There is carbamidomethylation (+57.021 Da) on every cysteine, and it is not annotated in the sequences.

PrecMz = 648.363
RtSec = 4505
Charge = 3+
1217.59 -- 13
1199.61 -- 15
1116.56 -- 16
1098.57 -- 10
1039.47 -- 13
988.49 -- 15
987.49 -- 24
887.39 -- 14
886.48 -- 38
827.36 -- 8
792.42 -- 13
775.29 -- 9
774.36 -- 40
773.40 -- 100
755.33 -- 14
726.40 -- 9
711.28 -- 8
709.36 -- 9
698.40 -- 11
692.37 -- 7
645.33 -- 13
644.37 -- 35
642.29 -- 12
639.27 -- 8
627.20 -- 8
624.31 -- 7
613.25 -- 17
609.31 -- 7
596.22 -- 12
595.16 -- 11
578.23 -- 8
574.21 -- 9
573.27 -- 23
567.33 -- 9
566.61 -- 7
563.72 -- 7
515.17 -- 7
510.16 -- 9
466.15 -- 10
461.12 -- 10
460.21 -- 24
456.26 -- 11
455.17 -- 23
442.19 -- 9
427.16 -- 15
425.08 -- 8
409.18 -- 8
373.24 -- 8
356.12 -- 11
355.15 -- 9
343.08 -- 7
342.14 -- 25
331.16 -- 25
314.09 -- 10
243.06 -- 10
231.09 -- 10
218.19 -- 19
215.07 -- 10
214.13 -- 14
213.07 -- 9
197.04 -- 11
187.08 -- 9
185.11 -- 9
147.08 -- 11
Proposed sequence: VNQIGTLTETLEAIELAK [99%]
Calculated mass: 1942.0623 Da
Cleavages seen: 15 of 17
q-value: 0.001
Fragment assignments: 147.08 -> y1; 218.19 -> y2; 331.16 -> y3; 460.21 -> y4; 573.27 -> y5; 644.37 -> y6; 773.40 -> y7; 886.48 -> y8; 987.49 -> y9; 1116.56 -> y10; 1217.59 -> y11; 609.31 -> y11^2; 214.13 -> b2; 342.14 -> b3; 455.17 -> b4; 613.25 -> b6; 726.40 -> b7; 827.36 -> b8; 442.19 -> y4-H2O; 755.33 -> y7-H2O; 1098.57 -> y10-H2O; 1199.61 -> y11-H2O; 792.42 -> y15-H2O^2; 197.04 -> b2-NH3; 596.22 -> b6-NH3; 709.36 -> b7-NH3; 1039.47 -> b10-H2O; 314.09 -> a3; 427.16 -> a4; 698.40 -> a7; 574.21 -> y5 13C; 645.33 -> y6 13C; 774.36 -> y7 13C; 887.39 -> y8 13C; 988.49 -> y9 13C

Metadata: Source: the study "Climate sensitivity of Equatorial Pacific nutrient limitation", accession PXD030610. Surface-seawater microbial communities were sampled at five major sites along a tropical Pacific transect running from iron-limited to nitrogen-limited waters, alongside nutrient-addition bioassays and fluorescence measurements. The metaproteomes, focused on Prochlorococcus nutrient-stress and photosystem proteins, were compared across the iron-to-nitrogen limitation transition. Sample details: organism: marine plankton community; material: filtered near-surface seawater particles. Digestion enzyme: trypsin. Analysis was carried out on Orbitrap Fusion. MS2 resolution: low (0.5 m/z tolerance).